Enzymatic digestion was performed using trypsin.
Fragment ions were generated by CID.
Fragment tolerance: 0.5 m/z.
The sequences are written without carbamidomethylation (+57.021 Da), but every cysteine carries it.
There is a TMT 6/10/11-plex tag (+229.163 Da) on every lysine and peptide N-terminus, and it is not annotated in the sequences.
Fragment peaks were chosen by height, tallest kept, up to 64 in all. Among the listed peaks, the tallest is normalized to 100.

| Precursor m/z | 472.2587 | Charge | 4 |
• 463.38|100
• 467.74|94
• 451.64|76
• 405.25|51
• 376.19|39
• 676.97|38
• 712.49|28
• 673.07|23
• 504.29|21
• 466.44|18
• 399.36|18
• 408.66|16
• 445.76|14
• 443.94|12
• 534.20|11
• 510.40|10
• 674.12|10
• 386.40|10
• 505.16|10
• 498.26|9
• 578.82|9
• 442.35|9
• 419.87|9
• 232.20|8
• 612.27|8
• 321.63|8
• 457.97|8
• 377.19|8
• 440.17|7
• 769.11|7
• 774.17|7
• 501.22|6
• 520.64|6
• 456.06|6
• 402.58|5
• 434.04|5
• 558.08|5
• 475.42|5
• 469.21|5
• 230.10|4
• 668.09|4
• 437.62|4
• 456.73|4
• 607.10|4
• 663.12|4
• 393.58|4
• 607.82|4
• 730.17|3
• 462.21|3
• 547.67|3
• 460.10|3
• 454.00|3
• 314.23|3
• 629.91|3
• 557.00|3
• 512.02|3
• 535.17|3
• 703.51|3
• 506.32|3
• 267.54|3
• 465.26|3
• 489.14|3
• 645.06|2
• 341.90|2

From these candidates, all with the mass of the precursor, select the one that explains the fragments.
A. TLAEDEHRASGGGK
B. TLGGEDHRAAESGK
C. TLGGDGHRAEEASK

Answer: C
Per candidate, the matched b and y ions number 6 for A, 8 for B and 28 for C.

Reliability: secure, 99%
Peaks accounted for: {"y2": 463.38, "p-H2O(4+)": 467.74, "b11(3+)": 451.64, "y9(3+)": 405.25, "y1": 376.19, "b11(2+)": 676.97, "b12(2+)": 712.49, "b5": 673.07, "b10(3+)": 408.66, "y3": 534.20, "y7(2+)": 510.40, "b5 isotope": 674.12, "y8(3+)": 386.40, "y8(2+)": 578.82, "y2(2+)": 232.20, "y1 isotope": 377.19, "b3": 501.22, "b4": 558.08, "y4": 663.12, "b6": 730.17, "y3 isotope": 535.17}